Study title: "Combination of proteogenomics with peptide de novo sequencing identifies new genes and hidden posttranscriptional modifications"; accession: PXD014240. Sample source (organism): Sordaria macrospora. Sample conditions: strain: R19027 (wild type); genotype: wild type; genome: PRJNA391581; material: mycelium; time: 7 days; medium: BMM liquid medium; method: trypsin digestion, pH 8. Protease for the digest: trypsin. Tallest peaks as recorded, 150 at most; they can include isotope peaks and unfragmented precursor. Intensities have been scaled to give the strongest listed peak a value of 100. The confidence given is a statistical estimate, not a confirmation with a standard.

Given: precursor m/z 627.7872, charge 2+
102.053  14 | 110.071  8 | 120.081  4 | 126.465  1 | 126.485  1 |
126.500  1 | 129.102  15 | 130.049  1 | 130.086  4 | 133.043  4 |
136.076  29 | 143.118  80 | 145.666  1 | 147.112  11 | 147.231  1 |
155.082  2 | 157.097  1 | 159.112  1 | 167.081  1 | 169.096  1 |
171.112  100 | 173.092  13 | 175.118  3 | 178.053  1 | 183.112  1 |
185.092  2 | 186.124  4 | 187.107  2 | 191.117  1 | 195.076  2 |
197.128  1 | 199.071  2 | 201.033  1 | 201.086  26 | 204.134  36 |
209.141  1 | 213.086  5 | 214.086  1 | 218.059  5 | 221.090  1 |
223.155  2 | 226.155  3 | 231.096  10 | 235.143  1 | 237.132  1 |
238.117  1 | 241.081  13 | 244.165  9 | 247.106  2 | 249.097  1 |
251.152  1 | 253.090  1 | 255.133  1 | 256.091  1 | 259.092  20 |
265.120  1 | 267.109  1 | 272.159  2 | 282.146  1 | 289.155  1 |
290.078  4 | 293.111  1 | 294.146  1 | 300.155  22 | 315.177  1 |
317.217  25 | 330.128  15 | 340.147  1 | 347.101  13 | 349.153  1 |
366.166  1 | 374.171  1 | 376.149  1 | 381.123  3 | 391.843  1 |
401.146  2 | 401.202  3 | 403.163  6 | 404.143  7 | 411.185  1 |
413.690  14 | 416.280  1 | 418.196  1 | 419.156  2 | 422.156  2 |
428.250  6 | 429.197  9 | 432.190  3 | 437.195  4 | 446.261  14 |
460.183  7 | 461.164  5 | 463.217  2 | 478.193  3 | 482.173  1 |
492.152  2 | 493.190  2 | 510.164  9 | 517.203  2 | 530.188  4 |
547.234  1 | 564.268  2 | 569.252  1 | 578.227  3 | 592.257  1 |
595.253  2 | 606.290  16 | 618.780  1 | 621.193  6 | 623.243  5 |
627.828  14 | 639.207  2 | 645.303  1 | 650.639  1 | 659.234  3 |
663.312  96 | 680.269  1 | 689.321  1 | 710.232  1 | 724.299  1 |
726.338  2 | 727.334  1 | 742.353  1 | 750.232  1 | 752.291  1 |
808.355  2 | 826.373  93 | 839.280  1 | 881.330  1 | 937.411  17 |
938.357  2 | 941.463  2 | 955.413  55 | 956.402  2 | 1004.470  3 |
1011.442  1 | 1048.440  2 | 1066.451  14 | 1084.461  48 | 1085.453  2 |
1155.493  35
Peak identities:
- 147.112: y1+ +K
- 204.134: y2+ +G
- 317.217: y3+ +L
- 446.261: y4+ +E
- 606.290: y5+ +C[Carbamidomethyl]
- 663.312: y6+ +G
- 826.373: y7+ +Y
- 413.690: y7++
- 955.413: y8+ +E
- 1084.461: y9+ +E
- 1155.493: y10+ +A
- 171.112: b2+ +VA
- 300.155: b3+ +E
- 429.197: b4+ +E
- 592.257: b5+ +Y
- 938.357: b8+ +GC[Carbamidomethyl]E
- 129.102: y1-H2O+
- 130.086: y1-NH3+
- 186.124: y2-H2O+
- 187.107: y2-NH3+
- 428.250: y4-H2O+
- 645.303: y6-H2O+
- 808.355: y7-H2O+
- 937.411: y8-H2O+
- 1066.451: y9-H2O+
- 569.252: y10-H2O++
- 282.146: b3-H2O+
- 411.185: b4-H2O+
- 143.118: a2+
- 272.159: a3+
- 401.202: a4+
- 564.268: a5+
- 618.780: precursor-H2O++
- 173.092: int(AE-CO)
- 201.086: int(AE)
- 218.059: int(GC[Carbamidomethyl])
- 221.090: int(YG)
- 231.096: int(EE-CO)
- 241.081: int(EE-H2O)
- 259.092: int(EE)
- 265.120: int(EY-CO)
- 290.078: int(C[Carbamidomethyl]E)
- 293.111: int(EY)
- 330.128: int(AEE)
- 347.101: int(GC[Carbamidomethyl]E)
- 381.123: int(YGC[Carbamidomethyl])
- 403.163: int(C[Carbamidomethyl]EL)
- 404.143: int(EEY-H2O)
- 422.156: int(EEY)
- 460.183: int(GC[Carbamidomethyl]EL)
- 493.190: int(AEEY)
- 510.164: int(EYGC[Carbamidomethyl])
- 133.043: imm. C(cam)
- 136.076: imm. Y
What it could be: {"VAEEYGC[Carbamidomethyl]ELGK": 0.99}
Mods: carbamidomethylation on C7
Precursor mass error: +0.0 ppm
Explained intensity: 83%
Protein: RNA helicase (SMACR_06726, A0A8S8ZT59)
Position in protein: 88-98
Taxon: Sordaria macrospora
Measured neutral mass: 1253.560 Da
Order taken from the database: none